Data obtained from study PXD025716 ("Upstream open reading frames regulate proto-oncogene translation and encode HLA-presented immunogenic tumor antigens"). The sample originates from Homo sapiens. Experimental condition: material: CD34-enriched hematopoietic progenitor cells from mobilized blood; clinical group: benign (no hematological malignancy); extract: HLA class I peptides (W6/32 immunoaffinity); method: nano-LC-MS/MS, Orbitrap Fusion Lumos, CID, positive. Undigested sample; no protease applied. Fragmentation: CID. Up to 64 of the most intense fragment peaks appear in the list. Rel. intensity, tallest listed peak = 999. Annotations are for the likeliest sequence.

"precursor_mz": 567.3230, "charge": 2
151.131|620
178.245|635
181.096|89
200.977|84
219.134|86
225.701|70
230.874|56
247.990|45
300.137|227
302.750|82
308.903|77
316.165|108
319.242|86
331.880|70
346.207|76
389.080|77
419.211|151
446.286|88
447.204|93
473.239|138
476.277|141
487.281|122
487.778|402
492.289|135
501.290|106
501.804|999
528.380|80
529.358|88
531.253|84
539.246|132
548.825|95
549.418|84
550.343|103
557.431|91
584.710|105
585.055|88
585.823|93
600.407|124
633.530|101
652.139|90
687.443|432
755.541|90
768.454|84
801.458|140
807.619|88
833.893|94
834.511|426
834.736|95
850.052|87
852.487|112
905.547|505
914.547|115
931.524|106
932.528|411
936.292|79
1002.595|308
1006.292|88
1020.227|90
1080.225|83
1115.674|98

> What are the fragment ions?
600.41 y6, 687.44 y7 +S, 834.51 y8 +F, 905.55 y9 +A, 1002.60 y10 +P, 501.80 y10 2+, 300.14 b3 +MPA, 447.20 b4 +F, 419.21 a4, 316.17 PAF internal

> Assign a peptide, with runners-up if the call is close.
MPAFSKIGGIL
Chance of being right: 99%

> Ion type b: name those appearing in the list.
b3 and b4.

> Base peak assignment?
What appears at m/z 501.804 is y10 2+, namely the last 10 residues (PAFSKIGGIL), charge 2+.

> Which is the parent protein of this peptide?
Ras GTPase-activating-like protein IQGAP1 (IQGAP1, P46940), residues 196 to 206.

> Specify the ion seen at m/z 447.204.
The identity of the m/z 447.204 peak is b4: the first 4 residues (MPAF), charge 1+.